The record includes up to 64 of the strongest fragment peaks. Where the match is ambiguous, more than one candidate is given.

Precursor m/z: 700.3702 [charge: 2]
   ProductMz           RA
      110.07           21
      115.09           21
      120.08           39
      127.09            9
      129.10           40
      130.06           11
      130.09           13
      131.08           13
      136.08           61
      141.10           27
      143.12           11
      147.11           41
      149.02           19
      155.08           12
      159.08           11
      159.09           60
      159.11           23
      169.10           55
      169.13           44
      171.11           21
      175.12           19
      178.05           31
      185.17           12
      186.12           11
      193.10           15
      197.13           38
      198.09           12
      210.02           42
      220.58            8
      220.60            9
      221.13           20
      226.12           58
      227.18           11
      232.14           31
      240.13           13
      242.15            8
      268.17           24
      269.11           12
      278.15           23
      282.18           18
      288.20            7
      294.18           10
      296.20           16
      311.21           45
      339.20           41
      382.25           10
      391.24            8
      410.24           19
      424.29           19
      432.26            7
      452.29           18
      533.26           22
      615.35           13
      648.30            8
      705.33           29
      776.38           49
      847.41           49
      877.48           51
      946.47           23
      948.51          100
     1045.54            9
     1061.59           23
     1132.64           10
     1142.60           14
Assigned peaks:
ion	m/z
y1	175.12
y2	232.14
b3-H2O	240.13
y6	648.30
y7	705.33
y8	776.38
y9	847.41
y10	946.47
y11	1045.54
y12	1142.60
ID: GSLPVVAAGGIMDGR
Match confidence: very high
Mods: none | Elemental formula: C59H102N18O19S | Mass error: -2.2 ppm | Bond coverage: 9 of 14 | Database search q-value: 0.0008 | Order not fixed by the main ion series: G1-L3, G10-D13

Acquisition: Proteins were digested with trypsin. Measurements were performed with Orbitrap Fusion as the instrument. The peak lists were processed by MaxQuant, which moves fragments of known charge to their 1+ m/z.